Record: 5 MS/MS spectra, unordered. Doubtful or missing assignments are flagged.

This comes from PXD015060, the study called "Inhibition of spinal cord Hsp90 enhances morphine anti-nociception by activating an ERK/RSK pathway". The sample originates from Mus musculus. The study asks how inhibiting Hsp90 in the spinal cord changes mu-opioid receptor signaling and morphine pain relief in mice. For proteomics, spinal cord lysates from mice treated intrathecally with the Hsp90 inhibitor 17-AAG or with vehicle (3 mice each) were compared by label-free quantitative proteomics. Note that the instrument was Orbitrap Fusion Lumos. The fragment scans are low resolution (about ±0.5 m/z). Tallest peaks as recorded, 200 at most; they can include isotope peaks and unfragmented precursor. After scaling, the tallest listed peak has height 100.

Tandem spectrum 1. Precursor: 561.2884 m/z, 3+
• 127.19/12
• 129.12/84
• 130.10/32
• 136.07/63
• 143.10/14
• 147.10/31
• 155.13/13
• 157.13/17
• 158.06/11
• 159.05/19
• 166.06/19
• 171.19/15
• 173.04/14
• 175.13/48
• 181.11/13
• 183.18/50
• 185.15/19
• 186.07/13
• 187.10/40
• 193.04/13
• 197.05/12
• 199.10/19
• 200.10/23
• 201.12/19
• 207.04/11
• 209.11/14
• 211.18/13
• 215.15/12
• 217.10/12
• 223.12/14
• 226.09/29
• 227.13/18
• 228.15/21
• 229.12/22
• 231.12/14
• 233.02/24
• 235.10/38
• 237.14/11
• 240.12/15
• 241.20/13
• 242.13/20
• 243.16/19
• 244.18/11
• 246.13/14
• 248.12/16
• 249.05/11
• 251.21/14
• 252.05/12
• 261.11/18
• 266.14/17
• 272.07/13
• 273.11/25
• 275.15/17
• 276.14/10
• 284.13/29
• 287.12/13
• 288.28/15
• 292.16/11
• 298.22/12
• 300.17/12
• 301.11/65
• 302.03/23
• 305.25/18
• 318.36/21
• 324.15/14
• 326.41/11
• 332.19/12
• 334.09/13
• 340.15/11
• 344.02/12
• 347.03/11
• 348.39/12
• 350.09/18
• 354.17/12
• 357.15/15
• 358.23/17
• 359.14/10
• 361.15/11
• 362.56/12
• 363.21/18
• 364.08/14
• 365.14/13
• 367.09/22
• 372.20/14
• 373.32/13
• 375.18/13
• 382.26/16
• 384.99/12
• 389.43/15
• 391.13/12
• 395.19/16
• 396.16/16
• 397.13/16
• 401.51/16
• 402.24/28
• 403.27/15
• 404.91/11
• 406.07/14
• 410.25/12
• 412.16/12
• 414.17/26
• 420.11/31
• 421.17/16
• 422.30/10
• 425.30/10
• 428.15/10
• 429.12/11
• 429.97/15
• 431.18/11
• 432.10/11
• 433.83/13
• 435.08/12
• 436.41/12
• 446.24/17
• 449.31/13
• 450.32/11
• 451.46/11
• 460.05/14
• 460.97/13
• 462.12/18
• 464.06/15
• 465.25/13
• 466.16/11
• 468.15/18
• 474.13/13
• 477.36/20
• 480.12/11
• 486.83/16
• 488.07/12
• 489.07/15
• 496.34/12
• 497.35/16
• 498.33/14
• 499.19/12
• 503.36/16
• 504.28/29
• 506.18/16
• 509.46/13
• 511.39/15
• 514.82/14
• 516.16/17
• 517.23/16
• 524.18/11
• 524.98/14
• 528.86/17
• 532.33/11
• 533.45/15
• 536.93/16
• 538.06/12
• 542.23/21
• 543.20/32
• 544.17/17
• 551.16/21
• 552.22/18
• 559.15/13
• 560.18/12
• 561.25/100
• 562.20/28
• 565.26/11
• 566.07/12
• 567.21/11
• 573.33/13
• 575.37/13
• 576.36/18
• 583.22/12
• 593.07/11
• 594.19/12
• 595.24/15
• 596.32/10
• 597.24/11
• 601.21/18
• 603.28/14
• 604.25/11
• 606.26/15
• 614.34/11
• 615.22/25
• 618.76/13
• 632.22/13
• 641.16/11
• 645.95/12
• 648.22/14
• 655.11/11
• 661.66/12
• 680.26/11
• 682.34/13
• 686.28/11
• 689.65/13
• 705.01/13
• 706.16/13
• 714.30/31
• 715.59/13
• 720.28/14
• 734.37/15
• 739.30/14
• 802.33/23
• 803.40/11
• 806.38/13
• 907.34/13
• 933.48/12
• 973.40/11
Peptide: unassigned
Neutral mass: 1680.843 Da

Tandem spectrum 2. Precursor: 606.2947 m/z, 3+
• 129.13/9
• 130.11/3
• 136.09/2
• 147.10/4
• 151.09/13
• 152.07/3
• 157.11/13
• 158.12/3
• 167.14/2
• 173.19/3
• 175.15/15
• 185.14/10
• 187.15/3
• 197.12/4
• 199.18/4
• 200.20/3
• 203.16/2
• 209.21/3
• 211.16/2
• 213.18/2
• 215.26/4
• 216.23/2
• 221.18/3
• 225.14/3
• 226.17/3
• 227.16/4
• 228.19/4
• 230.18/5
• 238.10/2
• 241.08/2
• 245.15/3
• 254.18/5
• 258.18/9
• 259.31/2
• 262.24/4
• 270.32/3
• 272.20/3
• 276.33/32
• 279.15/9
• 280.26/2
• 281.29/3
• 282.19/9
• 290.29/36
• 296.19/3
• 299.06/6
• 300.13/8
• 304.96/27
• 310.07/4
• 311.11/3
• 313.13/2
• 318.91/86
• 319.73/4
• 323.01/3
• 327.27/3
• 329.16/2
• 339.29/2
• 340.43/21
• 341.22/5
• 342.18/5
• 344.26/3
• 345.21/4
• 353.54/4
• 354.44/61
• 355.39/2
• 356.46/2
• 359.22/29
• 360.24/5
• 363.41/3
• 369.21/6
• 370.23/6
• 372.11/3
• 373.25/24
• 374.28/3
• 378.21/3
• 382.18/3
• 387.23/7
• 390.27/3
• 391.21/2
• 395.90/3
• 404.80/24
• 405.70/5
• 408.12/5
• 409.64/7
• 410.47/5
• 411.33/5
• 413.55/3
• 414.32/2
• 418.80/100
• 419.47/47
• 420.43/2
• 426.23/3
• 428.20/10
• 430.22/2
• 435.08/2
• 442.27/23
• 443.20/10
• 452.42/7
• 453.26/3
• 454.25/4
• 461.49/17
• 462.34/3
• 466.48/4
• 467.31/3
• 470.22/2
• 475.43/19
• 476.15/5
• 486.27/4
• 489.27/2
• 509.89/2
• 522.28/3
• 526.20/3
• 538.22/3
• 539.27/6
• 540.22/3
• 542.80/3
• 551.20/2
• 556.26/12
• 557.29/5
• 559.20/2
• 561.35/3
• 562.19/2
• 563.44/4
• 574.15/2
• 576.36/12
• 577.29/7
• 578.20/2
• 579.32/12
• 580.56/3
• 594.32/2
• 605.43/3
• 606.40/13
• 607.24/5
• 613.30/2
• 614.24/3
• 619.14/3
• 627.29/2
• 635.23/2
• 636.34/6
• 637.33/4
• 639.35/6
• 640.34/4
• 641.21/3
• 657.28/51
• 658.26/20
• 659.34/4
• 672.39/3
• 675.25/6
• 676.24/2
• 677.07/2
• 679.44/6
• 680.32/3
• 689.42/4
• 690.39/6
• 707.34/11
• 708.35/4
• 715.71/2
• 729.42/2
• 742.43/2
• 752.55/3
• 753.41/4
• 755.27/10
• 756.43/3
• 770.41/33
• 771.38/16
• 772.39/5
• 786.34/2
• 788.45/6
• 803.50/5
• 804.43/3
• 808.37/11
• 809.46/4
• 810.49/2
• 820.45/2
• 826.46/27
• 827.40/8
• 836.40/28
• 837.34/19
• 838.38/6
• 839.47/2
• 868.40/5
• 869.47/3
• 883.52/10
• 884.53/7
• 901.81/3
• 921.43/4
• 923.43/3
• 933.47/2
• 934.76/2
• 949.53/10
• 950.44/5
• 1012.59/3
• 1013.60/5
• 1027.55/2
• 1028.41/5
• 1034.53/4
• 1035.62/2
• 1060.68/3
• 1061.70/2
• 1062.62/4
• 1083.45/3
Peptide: ARVDHGAEIITQS(ph)PSR
Chance of being right: 0.75
Could also be: ARVDHGAEIIT(ph)QSPSR (prob. 0.25)
Species: Mus musculus
Neutral mass: 1815.862 Da
Peak assignments, taking the likeliest candidate:
- y1, 175.15
- y2, 262.24
- y3, 359.22
- y4, 526.20
- y6, 755.27
- y7, 868.40
- b2, 228.19
- b3, 327.27
- b4, 442.27
- b5, 579.32
- b5^2, 290.29
- b6^2, 318.91
- b7, 707.34
- b7^2, 354.44
- b8, 836.40
- b8^2, 418.80
- b9, 949.53
- b9^2, 475.43
- b10, 1062.62
- y1-H2O, 157.11
- y4-H3PO4, 428.20
- y6-H3PO4, 657.28
- y7-H3PO4, 770.41
- y8-H3PO4, 883.52
- y5-H3PO4 or y9^2, 556.26
- y3 M+1, 360.24
- y6-H3PO4 M+1, 658.26
- b7 M+1, 708.35
- y6 M+1, 756.43
- y7-H3PO4 M+1, 771.38
- b8 M+1, 837.34
- y7 M+1, 869.47
- y8-H3PO4 M+1, 884.53
- b9 M+1, 950.44

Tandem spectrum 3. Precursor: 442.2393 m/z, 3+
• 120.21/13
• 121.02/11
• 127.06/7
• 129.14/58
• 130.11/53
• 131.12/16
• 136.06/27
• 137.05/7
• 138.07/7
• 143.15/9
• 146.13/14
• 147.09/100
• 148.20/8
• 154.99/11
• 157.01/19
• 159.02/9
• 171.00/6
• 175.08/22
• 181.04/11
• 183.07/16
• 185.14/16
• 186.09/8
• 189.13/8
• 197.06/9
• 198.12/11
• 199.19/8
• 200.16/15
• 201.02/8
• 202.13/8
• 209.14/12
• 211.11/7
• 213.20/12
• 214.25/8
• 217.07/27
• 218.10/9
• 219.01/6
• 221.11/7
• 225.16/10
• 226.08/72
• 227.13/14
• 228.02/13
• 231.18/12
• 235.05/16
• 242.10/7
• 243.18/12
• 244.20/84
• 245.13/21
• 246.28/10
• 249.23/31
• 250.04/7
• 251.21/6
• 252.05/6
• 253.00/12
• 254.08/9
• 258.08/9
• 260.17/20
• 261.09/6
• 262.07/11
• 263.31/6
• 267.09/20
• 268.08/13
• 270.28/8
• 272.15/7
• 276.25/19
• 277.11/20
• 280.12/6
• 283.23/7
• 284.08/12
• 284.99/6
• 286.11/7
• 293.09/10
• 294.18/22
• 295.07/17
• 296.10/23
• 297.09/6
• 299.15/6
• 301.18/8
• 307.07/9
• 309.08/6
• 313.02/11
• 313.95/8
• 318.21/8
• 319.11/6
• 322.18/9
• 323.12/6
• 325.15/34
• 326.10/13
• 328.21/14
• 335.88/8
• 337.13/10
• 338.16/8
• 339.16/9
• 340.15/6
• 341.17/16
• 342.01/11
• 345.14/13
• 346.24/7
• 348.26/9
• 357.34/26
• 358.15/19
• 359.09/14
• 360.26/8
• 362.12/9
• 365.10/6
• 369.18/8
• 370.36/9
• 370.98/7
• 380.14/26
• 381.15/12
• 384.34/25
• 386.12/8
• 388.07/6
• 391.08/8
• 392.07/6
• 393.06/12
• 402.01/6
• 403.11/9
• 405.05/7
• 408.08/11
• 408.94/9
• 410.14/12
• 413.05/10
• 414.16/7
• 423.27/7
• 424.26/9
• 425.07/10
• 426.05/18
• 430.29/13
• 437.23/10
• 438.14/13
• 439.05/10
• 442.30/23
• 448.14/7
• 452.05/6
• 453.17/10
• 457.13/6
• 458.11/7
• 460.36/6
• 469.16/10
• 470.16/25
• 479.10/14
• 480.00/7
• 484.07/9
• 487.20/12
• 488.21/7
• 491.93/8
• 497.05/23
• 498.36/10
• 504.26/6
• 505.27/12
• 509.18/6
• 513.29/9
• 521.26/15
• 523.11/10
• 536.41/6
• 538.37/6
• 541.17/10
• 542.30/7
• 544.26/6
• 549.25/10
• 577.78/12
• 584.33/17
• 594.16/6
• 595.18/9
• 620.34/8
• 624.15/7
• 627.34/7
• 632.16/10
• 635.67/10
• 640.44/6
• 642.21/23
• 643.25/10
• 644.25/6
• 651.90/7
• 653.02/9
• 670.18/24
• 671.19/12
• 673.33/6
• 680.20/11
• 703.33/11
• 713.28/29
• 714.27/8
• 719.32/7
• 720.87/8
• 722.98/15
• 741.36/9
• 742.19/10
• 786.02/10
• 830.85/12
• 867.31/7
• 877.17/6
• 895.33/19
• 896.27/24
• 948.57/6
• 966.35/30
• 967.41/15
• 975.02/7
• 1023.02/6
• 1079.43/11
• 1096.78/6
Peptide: KDLIGDRS(ph)VLK with an M+1 precursor
Chance of being right: 0.99
Could also be: n/a
Modified residues: phosphorylation on S8
Neutral mass: 1323.696 Da (M+1 peak)
Peak assignments:
- y1, 147.09
- y2, 260.17
- b2, 244.20
- b3, 357.34
- b4, 470.16
- b6, 642.21
- y1-H2O, 129.14
- b2-H2O, 226.08
- b6 M+1, 643.25

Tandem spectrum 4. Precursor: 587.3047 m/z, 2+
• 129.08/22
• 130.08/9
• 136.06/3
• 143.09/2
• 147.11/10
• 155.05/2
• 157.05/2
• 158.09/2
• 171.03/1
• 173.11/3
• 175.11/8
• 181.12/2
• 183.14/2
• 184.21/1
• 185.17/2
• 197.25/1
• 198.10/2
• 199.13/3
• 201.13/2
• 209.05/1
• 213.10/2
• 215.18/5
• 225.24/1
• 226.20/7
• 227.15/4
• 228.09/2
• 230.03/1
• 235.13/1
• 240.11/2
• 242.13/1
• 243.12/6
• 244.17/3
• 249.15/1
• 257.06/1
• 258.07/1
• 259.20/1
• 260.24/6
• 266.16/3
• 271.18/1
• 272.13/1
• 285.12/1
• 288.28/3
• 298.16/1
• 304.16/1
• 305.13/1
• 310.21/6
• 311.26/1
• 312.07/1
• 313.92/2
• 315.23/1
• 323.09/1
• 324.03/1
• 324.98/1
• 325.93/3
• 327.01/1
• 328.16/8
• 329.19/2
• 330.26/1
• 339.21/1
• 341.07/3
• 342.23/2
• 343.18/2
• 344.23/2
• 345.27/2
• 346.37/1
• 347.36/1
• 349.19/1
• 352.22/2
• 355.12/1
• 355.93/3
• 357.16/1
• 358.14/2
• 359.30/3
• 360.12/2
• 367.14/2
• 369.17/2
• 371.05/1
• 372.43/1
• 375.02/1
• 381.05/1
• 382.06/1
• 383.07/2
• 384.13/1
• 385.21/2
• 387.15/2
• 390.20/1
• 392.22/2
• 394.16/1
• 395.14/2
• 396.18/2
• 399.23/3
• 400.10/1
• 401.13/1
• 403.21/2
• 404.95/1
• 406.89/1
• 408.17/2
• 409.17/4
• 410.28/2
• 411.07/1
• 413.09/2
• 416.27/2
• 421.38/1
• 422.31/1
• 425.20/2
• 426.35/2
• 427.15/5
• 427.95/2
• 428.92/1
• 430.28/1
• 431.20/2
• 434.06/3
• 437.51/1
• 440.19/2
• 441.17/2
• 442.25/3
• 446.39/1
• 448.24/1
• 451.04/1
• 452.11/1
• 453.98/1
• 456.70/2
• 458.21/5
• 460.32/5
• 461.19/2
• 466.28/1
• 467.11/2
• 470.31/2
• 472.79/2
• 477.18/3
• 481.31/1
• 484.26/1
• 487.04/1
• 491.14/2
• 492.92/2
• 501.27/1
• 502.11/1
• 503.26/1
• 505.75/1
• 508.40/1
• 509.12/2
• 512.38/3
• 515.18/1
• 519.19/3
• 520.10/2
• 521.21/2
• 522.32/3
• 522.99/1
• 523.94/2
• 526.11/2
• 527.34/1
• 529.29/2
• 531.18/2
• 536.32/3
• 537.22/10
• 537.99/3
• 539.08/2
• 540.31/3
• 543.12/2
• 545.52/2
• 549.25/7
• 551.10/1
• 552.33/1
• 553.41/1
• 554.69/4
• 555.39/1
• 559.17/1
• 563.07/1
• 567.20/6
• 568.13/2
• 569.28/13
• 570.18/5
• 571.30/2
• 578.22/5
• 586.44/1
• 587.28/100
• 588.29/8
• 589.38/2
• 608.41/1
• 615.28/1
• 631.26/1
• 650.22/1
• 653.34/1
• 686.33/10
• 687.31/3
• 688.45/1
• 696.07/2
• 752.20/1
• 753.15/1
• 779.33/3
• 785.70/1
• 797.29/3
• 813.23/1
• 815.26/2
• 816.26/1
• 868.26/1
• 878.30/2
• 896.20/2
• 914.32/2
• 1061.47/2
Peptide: TILDS(ph)GFVLK with an M+1 precursor
Chance of being right: 0.90
Could also be: T(ph)ILDSGFVLK with an M+1 precursor (prob. 0.10)
Modified residues: phosphorylation on S5
Species: Mus musculus
Neutral mass: 1172.595 Da (M+1 peak)
Peak assignments, taking the likeliest candidate:
- y1, 147.11
- y2, 260.24
- y3, 359.30
- b2, 215.18
- b3, 328.16
- y1-H2O, 129.08
- b3-H2O, 310.21
- b4-H2O, 425.20
- b5-H3PO4, 512.38
- b6-H3PO4, 569.28
- b6-H3PO4 M+1, 570.18

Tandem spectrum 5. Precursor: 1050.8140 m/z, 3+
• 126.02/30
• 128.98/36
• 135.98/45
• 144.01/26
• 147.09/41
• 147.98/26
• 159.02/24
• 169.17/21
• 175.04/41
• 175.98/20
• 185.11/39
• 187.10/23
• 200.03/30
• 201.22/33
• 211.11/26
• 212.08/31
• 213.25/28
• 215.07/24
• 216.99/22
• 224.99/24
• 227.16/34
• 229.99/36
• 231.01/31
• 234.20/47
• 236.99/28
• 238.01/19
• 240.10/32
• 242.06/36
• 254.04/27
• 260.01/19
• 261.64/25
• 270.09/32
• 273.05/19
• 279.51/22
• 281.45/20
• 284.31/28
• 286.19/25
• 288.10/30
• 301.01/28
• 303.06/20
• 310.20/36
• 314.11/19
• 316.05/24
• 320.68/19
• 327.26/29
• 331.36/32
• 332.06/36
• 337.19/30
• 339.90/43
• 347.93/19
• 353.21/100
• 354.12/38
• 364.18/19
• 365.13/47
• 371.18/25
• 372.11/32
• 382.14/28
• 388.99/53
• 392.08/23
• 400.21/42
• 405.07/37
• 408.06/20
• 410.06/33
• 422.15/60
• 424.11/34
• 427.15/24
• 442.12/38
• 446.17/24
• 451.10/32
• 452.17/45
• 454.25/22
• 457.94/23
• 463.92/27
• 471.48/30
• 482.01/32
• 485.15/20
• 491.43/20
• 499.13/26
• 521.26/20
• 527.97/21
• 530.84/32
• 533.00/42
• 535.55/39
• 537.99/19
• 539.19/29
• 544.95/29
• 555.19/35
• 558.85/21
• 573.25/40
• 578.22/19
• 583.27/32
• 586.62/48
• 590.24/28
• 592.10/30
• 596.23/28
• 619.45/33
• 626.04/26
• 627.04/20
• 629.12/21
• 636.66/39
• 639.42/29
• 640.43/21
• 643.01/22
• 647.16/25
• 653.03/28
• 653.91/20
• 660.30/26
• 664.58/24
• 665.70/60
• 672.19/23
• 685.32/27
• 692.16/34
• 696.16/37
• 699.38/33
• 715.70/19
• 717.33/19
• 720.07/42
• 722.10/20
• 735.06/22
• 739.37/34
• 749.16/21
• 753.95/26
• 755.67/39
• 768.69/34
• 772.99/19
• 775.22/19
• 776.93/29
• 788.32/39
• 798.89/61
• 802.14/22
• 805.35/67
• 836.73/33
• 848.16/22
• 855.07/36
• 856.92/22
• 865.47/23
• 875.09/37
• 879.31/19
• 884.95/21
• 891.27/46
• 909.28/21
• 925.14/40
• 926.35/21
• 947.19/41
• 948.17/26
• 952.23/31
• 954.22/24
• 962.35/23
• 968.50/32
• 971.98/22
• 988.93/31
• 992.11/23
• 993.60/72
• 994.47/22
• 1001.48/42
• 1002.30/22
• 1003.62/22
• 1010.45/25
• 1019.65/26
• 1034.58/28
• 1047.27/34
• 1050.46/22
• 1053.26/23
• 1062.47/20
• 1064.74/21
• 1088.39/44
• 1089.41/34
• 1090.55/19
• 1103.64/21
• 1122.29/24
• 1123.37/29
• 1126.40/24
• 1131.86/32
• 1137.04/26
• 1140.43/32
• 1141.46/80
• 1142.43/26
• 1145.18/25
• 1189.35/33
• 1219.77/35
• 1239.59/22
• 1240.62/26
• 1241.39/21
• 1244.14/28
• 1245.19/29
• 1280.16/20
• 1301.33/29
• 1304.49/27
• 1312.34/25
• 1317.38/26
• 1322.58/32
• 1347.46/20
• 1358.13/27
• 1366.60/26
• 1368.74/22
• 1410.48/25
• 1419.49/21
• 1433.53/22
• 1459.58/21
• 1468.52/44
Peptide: unidentified
Neutral mass: 3149.420 Da